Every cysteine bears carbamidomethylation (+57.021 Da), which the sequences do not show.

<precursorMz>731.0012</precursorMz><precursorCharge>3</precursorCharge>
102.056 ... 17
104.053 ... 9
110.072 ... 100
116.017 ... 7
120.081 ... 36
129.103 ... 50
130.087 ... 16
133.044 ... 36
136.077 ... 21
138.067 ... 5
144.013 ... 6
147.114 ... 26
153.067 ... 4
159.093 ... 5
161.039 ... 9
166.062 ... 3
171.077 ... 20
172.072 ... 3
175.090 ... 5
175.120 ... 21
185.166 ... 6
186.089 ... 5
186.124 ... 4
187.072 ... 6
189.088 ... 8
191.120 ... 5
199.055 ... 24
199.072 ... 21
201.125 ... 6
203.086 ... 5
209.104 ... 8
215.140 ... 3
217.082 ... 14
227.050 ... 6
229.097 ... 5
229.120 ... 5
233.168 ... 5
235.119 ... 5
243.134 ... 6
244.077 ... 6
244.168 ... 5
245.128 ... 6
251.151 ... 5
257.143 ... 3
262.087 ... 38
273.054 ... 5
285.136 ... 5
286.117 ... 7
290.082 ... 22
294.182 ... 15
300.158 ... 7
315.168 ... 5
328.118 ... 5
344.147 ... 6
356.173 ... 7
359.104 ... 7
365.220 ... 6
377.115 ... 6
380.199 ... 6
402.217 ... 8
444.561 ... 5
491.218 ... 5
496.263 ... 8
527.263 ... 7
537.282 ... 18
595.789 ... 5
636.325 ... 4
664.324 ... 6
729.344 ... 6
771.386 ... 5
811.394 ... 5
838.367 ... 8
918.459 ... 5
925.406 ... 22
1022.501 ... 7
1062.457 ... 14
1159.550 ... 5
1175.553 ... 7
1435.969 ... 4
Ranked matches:
1. CESEANNGVAHFLEHMAFK | good
Elemental formula: C94H139N27O30S2; Theoretical neutral mass: 2189.9623 Da; Error: +8.9 ppm; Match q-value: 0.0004; Observed mass: 2189.982 Da
Peak annotations: 102.056 -> imm. E | 104.053 -> imm. M | 110.072 -> imm. H | 120.081 -> imm. F | 129.103 -> y1-H2O | 130.087 -> y1-NH3 | 133.044 -> a1 | 147.114 -> y1 | 262.087 -> a2 | 286.117 -> internal NNG | 290.082 -> b2 | 294.182 -> y2 | 356.173 -> internal AHF | 359.104 -> b3-H2O | 365.220 -> y3 | 377.115 -> b3 | 496.263 -> y4 | 527.263 -> internal HFLE
Probably co-isolated: KGELVEDFVIHSGEDAFGSR (3+, m/z 731.36): 175.120 -> y1 | 186.124 -> b2 | 315.168 -> b3 | 537.282 -> y5 | 771.386 -> b7 | 838.367 -> y8 | 918.459 -> b8 | 925.406 -> y9 | 1175.553 -> y11

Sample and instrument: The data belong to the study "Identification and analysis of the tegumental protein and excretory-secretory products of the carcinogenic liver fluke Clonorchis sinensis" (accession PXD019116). The study's record names Rattus norvegicus and Clonorchis sinensis. Conditions of this sample: time: adult stage. The proteins had been digested by trypsin. MS/MS acquired on LTQ Orbitrap Elite.